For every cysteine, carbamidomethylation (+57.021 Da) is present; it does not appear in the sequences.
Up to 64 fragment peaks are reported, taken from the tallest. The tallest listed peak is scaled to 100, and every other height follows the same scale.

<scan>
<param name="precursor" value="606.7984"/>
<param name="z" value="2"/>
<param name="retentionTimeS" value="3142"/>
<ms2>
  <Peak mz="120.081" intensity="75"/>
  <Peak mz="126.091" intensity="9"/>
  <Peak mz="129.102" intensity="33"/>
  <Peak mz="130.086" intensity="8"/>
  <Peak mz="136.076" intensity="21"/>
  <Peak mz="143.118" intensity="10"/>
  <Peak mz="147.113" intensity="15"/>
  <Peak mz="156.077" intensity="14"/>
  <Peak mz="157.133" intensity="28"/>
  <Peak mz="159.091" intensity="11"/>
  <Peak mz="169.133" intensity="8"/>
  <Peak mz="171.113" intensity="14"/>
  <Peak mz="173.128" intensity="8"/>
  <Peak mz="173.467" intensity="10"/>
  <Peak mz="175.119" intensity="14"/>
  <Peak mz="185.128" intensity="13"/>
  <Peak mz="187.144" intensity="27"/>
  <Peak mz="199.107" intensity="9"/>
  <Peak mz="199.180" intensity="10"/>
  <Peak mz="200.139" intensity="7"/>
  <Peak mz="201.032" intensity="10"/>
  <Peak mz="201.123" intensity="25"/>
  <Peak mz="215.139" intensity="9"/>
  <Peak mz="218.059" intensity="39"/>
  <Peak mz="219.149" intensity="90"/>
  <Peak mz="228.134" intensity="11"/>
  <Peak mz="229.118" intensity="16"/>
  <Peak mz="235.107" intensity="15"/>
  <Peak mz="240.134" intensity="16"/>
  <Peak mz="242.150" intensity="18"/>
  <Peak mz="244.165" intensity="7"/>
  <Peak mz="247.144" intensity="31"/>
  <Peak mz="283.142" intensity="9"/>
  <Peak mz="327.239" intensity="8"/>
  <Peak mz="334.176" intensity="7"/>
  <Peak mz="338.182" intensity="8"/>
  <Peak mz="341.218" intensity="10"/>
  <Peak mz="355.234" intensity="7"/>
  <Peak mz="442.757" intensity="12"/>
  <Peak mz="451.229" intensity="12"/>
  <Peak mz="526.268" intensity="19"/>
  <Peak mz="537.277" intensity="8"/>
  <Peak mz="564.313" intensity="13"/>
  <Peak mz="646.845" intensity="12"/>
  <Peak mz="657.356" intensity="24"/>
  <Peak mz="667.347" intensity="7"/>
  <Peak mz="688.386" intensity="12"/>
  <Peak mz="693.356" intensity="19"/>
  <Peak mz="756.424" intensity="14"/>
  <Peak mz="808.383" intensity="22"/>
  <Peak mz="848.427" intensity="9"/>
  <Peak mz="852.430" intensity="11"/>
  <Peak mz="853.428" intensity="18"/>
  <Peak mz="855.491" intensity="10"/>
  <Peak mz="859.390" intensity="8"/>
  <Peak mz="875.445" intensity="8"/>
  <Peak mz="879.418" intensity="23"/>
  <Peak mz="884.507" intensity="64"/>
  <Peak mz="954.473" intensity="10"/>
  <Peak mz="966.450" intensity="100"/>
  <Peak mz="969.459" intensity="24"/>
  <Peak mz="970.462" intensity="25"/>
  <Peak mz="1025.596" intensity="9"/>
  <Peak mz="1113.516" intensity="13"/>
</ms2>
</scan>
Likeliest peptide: VFSADEIFER - 0.99
Theoretical neutral mass: 1211.5823 Da
Precursor error: -0.0 ppm
Matched intensity: 35%
Bonds covered: 8 of 9
Neutral mass: 1211.582 Da
Order taken from the database: F8-E9
Interpreted peaks: 175.12 (y1), 451.23 (y3), 564.31 (y4), 693.36 (y5), 808.38 (y6), 879.42 (y7), 966.45 (y8), 1113.52 (y9), 247.14 (b2), 334.18 (b3), 219.15 (a2), 120.08 (Imm-F)

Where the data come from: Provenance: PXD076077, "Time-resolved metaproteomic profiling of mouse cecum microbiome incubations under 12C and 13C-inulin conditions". Digestion was done with trypsin. For these measurements the instrument was Orbitrap Fusion and fragmentation was done by HCD.